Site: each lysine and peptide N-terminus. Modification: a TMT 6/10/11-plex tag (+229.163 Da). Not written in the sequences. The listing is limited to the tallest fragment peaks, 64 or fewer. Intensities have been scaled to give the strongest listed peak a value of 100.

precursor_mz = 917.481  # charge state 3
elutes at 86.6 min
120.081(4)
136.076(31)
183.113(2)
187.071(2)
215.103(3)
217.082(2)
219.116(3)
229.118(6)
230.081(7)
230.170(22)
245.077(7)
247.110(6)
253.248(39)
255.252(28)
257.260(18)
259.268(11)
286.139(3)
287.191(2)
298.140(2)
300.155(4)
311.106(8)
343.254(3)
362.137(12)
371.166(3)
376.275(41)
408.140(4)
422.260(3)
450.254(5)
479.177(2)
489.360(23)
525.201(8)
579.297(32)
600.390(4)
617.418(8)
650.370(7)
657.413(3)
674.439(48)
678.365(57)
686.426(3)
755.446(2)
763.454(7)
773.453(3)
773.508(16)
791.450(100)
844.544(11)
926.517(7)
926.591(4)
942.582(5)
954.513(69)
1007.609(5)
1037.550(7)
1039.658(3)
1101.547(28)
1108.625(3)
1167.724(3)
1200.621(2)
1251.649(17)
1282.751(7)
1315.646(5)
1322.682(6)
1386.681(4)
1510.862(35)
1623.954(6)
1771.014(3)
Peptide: GYEVIYM[Oxidation]VDAIDEYAVGQLK
Match confidence: 0.50
Also possible: GYEVLYM[Oxidation]VDAIDEYAVGQLK [0.50]
Leucine and isoleucine cannot be told apart here.
Precursor neutral mass: 2749.421 Da
Peak identities for the first candidate: y1 (376.275) | y2 (489.360) | y3 (617.418) | y4 (674.439) | y5 (773.508) | y6 (844.544) | y7 (1007.609) | b1 (287.191) | b2 (450.254) | b3 (579.297) | b4 (678.365) | b5 (791.450) | b6 (954.513) | b7 (1101.547) | b8 (1200.621) | b9 (1315.646) | b10 (1386.681) | y3-17 (600.390) | y4-17 (657.413) | b7-64 (1037.550) | b9-64 (1251.649) | b10-64 (1322.682) | a2 (422.260) | a4 (650.370) | a5 (763.454) | a6 (926.517) | DA internal (187.071) | VD internal (215.103) | DE-28 internal (217.082) | M[Oxidation]V-28 internal (219.116) | EV internal (229.118) | DE internal (245.077) | M[Oxidation]V internal (247.110) | VDA internal (286.139) | DAI internal (300.155) | YM[Oxidation] internal (311.106) | M[Oxidation]VD internal (362.137) | DEY internal (408.140) | DEYA internal (479.177) | YM[Oxidation]VD internal (525.201) | Imm-Y (136.076) | intact tag (230.170)

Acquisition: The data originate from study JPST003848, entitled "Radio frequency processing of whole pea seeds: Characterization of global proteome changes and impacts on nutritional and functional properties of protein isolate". This sample is of Lathyrus oleraceus subsp. oleraceus origin. The sample: material: seed protein isolate. Enzyme: trypsin. Acquisition was done on Q Exactive.